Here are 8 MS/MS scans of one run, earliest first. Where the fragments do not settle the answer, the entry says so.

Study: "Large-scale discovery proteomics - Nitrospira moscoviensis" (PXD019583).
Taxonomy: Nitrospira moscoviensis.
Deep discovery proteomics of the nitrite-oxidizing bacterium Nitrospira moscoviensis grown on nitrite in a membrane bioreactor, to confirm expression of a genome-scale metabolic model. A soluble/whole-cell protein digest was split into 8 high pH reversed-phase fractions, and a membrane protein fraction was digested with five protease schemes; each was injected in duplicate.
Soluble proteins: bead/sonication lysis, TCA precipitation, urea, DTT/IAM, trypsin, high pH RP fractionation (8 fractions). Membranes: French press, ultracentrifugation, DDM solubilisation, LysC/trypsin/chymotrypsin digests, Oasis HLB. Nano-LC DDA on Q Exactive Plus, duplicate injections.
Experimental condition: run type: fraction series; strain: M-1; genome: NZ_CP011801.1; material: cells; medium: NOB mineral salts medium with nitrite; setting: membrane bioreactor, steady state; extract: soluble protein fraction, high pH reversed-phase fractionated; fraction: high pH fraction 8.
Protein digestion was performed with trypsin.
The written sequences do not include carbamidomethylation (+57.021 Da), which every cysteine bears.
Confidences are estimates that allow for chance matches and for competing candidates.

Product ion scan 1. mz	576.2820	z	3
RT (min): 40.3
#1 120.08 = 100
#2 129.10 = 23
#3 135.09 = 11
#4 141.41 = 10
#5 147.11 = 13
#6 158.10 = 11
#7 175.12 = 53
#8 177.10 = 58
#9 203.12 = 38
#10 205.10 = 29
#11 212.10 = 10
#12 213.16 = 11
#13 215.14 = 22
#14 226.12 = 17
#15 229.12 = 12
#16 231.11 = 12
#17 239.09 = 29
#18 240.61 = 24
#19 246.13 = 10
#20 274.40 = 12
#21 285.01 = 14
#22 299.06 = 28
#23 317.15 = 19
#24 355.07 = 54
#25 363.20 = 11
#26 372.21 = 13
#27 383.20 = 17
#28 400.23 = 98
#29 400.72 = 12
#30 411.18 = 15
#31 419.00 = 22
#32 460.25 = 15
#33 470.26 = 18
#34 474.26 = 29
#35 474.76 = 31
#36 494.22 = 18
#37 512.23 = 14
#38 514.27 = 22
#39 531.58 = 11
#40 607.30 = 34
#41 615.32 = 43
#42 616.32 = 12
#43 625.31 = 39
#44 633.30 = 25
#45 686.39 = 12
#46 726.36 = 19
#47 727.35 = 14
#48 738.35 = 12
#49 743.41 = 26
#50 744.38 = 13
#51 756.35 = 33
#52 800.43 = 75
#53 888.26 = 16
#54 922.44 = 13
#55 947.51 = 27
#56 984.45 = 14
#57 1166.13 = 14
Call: CLHTIMLDQTNPQR - 0.99
Matched intensity: 31% | Bonds covered: 9 of 13 | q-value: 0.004 | Protein match: Exo-alpha-sialidase (NITMOv2_0447, A0A0K2G7E8) | Cleavage: one end was not made by the enzyme
Peak labels:
- 175.12: y1
- 400.23: y3
- 514.27: y4
- 615.32: y5
- 411.18: b3
- 512.23: b4
- 625.31: b5
- 756.35: b6
- 984.45: b8
- 607.30: b10^2+
- 383.20: y3-NH3
- 726.36: y6-NH3
- 494.22: b4-H2O
- 738.35: b6-H2O
- 246.13: a2

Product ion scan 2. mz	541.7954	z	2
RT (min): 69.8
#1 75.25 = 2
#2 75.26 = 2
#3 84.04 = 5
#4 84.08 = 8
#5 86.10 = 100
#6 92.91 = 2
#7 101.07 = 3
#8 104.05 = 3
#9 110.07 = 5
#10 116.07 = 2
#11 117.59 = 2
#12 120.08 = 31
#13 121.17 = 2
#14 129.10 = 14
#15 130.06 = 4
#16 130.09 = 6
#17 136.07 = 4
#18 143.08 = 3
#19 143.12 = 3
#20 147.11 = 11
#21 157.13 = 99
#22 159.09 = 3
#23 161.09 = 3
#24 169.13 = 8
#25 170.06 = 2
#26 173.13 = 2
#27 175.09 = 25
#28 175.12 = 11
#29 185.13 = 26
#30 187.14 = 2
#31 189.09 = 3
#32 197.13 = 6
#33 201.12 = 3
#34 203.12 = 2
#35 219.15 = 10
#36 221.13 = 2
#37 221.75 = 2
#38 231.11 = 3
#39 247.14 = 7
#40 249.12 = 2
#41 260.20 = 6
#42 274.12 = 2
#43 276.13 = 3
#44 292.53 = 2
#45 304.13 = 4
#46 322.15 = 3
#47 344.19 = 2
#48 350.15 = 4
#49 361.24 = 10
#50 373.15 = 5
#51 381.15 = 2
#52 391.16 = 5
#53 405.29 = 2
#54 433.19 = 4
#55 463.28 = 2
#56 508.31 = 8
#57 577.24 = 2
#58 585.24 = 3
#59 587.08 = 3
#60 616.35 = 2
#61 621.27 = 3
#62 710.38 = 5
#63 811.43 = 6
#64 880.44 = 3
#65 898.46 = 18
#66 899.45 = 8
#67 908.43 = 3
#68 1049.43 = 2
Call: ALSTW(+15.99)FTLK - 0.90
Matched intensity: 71% | Bonds covered: 7 of 8 | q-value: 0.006 | Protein match: Putative Nitrite oxidoreductase, membrane subunit (NITMOv2_3624, A0A0K2GGE5)
Peak labels:
- 147.11: y1
- 260.20: y2
- 361.24: y3
- 508.31: y4
- 710.38: y5
- 811.43: y6
- 898.46: y7
- 185.13: b2
- 129.10: y1-H2O
- 130.09: y1-NH3
- 157.13: a2
- 161.09: internal-ST-CO
- 173.13: internal-LS-CO
- 189.09: internal-ST
- 201.12: internal-LS
- 221.13: internal-FT-CO
- 231.11: internal-FT-H2O
- 249.12: internal-FT
- 276.13: internal-TW(+15.99)-CO
- 304.13: internal-TW(+15.99)
- 322.15: internal-W(+15.99)F-CO
- 350.15: internal-W(+15.99)F
- 373.15: internal-STW(+15.99)-H2O
- 391.16: internal-STW(+15.99)
- 84.08: imm K-NH3
- 86.10: imm L/I
- 120.08: imm F
- 159.09: imm W

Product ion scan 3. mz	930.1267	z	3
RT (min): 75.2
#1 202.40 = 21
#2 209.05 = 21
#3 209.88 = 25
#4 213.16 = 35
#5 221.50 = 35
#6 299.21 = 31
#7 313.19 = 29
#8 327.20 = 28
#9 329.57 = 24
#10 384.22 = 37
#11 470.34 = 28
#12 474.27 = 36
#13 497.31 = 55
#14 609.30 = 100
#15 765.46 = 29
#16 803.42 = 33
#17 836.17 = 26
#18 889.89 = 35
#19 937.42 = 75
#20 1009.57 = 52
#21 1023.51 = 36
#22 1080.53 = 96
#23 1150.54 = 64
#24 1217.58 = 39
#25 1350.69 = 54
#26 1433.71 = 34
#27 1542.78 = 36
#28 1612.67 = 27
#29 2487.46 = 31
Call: ELLGRPVPFPEDGYHGGYITDVAER picked at isotope +1 - 0.90
Matched intensity: 44% | Bonds covered: 8 of 24 | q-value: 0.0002 | Protein match: Arginine--tRNA ligase (argS, A0A0K2GGE3)
Peak labels:
- 474.27: y4
- 803.42: y7
- 1023.51: y9
- 1080.53: y10
- 1217.58: y11
- 609.30: y11^2+
- 889.89: y16^2+
- 765.46: b7
- 1009.57: b9
- 1350.69: b12

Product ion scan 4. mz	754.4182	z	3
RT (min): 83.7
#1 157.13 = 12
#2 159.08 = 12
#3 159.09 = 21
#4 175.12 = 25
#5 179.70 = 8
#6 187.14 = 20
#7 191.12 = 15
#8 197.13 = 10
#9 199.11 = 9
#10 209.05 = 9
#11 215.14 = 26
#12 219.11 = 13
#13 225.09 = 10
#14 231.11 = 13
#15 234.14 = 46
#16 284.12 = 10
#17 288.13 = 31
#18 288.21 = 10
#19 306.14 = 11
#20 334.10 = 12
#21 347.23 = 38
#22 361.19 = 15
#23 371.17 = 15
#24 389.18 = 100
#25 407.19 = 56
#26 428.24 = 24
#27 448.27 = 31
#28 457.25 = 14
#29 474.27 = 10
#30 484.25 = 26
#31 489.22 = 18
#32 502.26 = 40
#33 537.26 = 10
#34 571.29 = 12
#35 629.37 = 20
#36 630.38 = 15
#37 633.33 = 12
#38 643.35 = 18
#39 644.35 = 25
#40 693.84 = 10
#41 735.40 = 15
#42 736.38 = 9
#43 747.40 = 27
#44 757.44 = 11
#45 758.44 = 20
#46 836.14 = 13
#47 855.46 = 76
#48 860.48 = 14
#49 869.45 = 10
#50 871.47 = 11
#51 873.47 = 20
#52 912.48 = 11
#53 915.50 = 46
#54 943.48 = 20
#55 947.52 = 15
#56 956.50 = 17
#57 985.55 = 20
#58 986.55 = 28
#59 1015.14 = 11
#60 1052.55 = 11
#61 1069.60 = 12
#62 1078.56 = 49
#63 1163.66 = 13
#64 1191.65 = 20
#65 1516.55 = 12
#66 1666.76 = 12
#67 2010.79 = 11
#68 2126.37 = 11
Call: RPYLLNSAYLLTPEGQVLGR picked at isotope +1 - 0.90
Matched intensity: 24% | Bonds covered: 7 of 19 | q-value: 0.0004 | Protein match: Apolipoprotein N-acyltransferase (lnt, A0A0K2GCV3)
Peak labels:
- 175.12: y1
- 629.37: y6
- 855.46: y8
- 428.24: y8^2+
- 956.50: y9
- 1069.60: y10
- 915.50: b8
- 1078.56: b9
- 1191.65: b10
- 644.35: b11-NH3^2+
- 284.12: internal-PEG

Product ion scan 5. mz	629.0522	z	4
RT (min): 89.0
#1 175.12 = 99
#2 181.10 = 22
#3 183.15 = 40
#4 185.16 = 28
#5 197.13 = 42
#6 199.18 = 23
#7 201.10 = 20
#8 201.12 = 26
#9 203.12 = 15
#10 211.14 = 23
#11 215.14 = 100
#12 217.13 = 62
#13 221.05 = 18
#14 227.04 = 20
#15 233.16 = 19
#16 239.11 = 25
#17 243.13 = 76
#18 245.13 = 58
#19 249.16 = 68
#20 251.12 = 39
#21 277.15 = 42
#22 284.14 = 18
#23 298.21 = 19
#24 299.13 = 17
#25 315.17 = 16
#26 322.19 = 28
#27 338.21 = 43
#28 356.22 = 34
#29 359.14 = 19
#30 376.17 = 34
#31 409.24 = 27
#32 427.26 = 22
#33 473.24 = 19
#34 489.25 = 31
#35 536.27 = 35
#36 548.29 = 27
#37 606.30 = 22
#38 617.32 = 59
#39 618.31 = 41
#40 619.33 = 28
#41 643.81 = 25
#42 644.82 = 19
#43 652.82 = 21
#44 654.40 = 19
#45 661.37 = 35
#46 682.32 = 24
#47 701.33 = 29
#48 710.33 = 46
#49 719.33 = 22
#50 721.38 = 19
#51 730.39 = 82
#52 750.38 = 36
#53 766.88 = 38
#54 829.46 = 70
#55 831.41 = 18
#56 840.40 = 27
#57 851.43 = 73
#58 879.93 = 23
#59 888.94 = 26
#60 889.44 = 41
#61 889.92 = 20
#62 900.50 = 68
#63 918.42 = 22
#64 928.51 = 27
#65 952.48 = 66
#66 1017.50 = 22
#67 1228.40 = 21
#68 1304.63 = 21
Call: LYMTPMPFLN(+0.98)GGTHTTGSGLNFR - 0.99
Matched intensity: 35% | Bonds covered: 12 of 22 | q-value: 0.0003 | Protein match: Plastocyanin-like domain-containing protein (NITMOv2_3660, A0A0K2GHG0)
Peak labels:
- 175.12: y1
- 322.19: y2
- 750.38: y7
- 851.43: y8
- 952.48: y9
- 1304.63: y13
- 652.82: y13^2+
- 710.33: y14^2+
- 766.88: y15^2+
- 840.40: y16^2+
- 888.94: y17^2+
- 277.15: b2
- 606.30: b5
- 536.27: y10-H2O^2+
- 643.81: y13-H2O^2+
- 701.33: y14-H2O^2+
- 831.41: y16-H2O^2+
- 879.93: y17-H2O^2+
- 719.33: b6-H2O
- 249.16: a2
- 473.24: internal-PFLN(+0.98)
- 889.44: y17^2+ M+1

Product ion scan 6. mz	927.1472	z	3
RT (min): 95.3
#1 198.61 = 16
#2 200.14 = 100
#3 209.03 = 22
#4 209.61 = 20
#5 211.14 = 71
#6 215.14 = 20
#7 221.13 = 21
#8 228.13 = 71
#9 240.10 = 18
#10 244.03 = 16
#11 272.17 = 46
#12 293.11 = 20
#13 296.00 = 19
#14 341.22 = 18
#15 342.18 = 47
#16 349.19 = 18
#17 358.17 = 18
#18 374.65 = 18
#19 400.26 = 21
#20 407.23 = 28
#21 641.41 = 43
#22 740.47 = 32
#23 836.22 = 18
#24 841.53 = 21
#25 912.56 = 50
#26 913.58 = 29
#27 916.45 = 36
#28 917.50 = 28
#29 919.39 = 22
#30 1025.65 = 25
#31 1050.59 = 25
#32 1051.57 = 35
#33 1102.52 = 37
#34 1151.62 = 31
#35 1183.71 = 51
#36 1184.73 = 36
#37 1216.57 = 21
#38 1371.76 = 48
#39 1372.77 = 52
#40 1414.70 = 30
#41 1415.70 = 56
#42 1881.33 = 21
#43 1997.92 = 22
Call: QVITFDGDGNVLM(+15.99)GMGTLATVGALKPR picked at isotope +2 - 0.85
Matched intensity: 41% | Bonds covered: 11 of 26 | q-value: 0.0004 | Protein match: Sulfopyruvate decarboxylase, beta subunit (comE, A0A0K2G7V5)
Peak labels:
- 272.17: y2
- 400.26: y3
- 641.41: y6
- 740.47: y7
- 841.53: y8
- 912.56: y9
- 1025.65: y10
- 1183.71: y12
- 1371.76: y14
- 228.13: b2
- 341.22: b3
- 200.14: a2
- 1372.77: y14 M+1

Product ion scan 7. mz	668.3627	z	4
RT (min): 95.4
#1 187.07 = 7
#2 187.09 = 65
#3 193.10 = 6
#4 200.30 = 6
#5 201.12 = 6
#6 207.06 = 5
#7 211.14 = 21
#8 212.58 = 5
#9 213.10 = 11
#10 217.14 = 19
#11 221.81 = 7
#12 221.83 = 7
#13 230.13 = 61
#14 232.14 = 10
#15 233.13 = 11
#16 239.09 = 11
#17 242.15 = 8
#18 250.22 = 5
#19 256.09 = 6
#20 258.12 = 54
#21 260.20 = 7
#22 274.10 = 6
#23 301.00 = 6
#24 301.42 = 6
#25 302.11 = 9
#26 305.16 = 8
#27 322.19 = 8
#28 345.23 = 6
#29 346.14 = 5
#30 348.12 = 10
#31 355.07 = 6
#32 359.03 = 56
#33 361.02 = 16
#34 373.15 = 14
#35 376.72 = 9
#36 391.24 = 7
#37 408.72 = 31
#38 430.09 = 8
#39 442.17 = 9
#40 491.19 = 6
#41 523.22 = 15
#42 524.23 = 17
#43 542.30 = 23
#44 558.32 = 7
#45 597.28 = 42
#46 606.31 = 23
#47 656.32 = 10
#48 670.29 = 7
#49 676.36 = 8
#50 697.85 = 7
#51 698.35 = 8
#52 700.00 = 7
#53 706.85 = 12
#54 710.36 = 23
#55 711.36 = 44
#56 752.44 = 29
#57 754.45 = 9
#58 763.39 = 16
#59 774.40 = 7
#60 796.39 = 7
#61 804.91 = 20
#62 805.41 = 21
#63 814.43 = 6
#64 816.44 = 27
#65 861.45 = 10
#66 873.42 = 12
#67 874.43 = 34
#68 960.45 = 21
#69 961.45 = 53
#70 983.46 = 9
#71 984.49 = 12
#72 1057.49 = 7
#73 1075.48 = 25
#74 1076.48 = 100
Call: IPPYGTALLMTHETLTIPINM(+15.99)IGR picked at isotope +2 - 0.60
Peak labels:
- 232.14: y2
- 345.23: y3
- 606.31: y5
- 816.44: y7
- 408.72: y7^2+
- 211.14: b2
- 763.39: b14^2+
- 542.30: y5-CH4SO
- 752.44: y7-CH4SO
- 376.72: y7-CH4SO^2+
- 861.45: b16-H2O^2+

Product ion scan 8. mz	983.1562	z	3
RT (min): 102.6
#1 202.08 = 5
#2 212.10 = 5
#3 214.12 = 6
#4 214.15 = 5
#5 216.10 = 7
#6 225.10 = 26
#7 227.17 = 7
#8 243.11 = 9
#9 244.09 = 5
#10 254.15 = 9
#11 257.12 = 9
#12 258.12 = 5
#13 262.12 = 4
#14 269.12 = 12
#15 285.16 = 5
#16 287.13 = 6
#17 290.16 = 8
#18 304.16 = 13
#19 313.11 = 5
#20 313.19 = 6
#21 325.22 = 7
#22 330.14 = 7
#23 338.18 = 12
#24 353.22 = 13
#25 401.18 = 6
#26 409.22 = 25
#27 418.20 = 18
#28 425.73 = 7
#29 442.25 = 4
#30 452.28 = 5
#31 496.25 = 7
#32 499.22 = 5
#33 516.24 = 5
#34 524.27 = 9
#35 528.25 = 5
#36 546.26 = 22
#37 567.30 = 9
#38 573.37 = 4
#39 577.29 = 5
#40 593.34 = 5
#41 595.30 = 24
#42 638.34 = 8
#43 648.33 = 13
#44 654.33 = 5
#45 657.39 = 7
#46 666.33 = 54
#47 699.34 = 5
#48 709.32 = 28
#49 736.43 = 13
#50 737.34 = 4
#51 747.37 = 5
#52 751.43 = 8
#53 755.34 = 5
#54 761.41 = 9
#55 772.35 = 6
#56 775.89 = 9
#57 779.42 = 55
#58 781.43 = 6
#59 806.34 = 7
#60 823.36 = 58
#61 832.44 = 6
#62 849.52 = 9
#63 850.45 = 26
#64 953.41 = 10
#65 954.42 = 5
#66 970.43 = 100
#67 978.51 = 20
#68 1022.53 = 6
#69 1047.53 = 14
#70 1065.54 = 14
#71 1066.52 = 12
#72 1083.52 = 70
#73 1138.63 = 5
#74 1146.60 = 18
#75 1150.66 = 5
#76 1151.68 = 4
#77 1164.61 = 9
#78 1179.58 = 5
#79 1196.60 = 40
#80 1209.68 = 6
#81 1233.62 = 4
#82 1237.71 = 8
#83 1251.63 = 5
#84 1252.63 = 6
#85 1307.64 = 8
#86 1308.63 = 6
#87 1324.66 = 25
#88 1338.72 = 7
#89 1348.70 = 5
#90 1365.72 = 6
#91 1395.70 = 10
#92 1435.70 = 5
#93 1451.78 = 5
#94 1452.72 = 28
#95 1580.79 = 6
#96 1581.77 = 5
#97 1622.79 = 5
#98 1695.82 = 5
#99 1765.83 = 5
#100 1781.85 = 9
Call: HSIAWAIAQSVSNQGAQLLFNYQNER picked at isotope +2 - 0.99
Matched intensity: 77% | Bonds covered: 22 of 25 | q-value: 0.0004 | Protein match: Enoyl-[acyl-carrier-protein] reductase [NADH] (fabI, A0A0K2G6S1)
Peak labels:
- 304.16: y2
- 418.20: y3
- 546.26: y4
- 709.32: y5
- 823.36: y6
- 970.43: y7
- 1083.52: y8
- 1196.60: y9
- 1324.66: y10
- 1395.70: y11
- 1452.72: y12
- 1781.85: y15
- 225.10: b2
- 338.18: b3
- 409.22: b4
- 595.30: b5
- 666.33: b6
- 779.42: b7
- 850.45: b8
- 425.73: b8^2+
- 978.51: b9
- 1065.54: b10
- 1164.61: b11
- 1251.63: b12
- 747.37: b14^2+
- 775.89: b15^2+
- 287.13: y2-NH3
- 401.18: y3-NH3
- 528.25: y4-H2O
- 806.34: y6-NH3
- 953.41: y7-NH3
- 1179.58: y9-NH3
- 1307.64: y10-NH3
- 1435.70: y12-NH3
- 577.29: b5-H2O
- 648.33: b6-H2O
- 761.41: b7-H2O
- 832.44: b8-H2O
- 1047.53: b10-H2O
- 524.27: b10-H2O^2+
- 1146.60: b11-H2O
- 1233.62: b12-H2O
- 567.30: a5
- 638.34: a6
- 751.43: a7
- 202.08: internal-SN
- 216.10: internal-QS
- 227.17: internal-LL
- 243.11: internal-NQ
- 244.09: internal-NE
- 257.12: internal-QGA
- 258.12: internal-AW
- 262.12: internal-FN
- 313.19: internal-IAQ
- 330.14: internal-SNQ
- 1252.63: b12 M+1